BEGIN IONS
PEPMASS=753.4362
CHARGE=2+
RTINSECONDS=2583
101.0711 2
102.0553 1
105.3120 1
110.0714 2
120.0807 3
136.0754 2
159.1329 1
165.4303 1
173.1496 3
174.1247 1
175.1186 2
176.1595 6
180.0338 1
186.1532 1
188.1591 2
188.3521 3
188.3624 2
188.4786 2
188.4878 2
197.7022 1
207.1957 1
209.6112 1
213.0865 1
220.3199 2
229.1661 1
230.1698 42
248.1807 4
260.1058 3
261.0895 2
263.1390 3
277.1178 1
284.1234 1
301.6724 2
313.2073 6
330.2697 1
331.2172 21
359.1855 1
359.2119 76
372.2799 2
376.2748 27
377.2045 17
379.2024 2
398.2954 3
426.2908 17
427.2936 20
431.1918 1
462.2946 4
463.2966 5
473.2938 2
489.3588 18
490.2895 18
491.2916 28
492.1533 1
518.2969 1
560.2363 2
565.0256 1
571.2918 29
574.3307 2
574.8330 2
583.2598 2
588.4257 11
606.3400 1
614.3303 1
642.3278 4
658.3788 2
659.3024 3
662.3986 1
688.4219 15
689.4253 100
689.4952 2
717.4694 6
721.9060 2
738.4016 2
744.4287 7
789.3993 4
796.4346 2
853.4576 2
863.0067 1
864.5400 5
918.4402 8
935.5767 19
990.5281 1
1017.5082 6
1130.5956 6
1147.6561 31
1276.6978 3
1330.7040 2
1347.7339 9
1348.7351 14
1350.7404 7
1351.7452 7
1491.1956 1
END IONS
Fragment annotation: 102.0553 = imm E | 120.0807 = imm F | 213.0865 = internal PD | 230.1698 = intact tag | 277.1178 = internal FE | 284.1234 = internal PDA | 331.2172 = a1 | 359.2119 = b1 | 376.2748 = y1 | 431.1918 = internal PDAF | 489.3588 = y2 | 560.2363 = internal PDAFE | 571.2918 = b3 | 574.3307 = y8(2+) | 574.8330 = y8(2+) iso1 | 588.4257 = y3 | 614.3303 = a4 | 642.3278 = b4 | 659.3024 = internal PDAFEV | 717.4694 = y4 | 744.4287 = precursor-H2O(2+) | 789.3993 = b5 | 864.5400 = y5 | 918.4402 = b6 | 935.5767 = y6 | 1017.5082 = b7 | 1130.5956 = b8 | 1147.6561 = y8
Candidates:
1. [+229.1629]-EPDAFEVLK[+229.1629] (0.99)
PTMs: a TMT 6/10/11-plex tag on the N-terminus and a TMT 6/10/11-plex tag on K9 | Calculated monoisotopic mass: 1504.8543 Da | Precursor mass error: +2.4 ppm | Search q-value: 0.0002 | Order not shown by the fragments: P2-D3

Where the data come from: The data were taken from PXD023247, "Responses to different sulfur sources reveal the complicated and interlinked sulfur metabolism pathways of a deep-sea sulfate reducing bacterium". Species sampled: Oceanidesulfovibrio marinus. Conditions of this sample: run type: fraction series; strain: CS1; material: cells. Digestion protease: trypsin. Mass spectrometer: Q Exactive Plus. Fragmentation method: HCD.